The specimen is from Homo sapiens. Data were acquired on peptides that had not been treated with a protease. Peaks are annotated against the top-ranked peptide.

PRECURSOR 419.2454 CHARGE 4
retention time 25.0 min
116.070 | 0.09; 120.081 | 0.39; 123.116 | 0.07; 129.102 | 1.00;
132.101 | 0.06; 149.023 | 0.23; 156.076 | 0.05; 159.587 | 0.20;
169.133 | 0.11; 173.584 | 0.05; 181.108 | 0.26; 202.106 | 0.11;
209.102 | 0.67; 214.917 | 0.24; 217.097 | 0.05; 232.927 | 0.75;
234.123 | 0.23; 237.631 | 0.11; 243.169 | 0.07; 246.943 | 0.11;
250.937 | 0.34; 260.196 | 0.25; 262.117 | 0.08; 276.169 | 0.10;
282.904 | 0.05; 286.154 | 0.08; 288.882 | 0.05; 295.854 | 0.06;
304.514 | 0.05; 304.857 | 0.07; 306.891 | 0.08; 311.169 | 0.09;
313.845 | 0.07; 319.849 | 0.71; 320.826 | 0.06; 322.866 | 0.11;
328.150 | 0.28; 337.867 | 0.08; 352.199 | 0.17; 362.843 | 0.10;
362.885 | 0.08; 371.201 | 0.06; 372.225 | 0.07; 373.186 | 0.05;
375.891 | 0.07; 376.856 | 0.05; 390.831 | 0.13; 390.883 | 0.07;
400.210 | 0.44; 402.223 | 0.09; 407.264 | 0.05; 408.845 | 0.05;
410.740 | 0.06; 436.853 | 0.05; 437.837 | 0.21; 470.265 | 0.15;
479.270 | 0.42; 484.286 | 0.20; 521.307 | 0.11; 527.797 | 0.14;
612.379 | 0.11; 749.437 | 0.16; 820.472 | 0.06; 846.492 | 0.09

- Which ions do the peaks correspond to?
  132.101 [y1 +L] | 260.196 [y2 +K] | 407.264 [y3 +F] | 521.307 [y4 +N] | 209.102 [b2 +HA] | 173.584 [b3^2 +H] | 237.631 [b4^2 +K] | 372.225 [b6^2 +LR] | 479.270 [b8^2 +VD] | 319.849 [b8^3] | 527.797 [b9^2 +P] | 352.199 [b9^3] | 243.169 [y2-17] | 328.150 [b3-18] | 470.265 [b8-18^2] | 181.108 [a2] | 311.169 [internal PVN] | 371.201 [internal RVD] | 484.286 [internal LRVD] | 120.081 [immonium F]

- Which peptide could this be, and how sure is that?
  HAHKLRVDPVNFKL
Probability correct: 99%
Other possibilities: none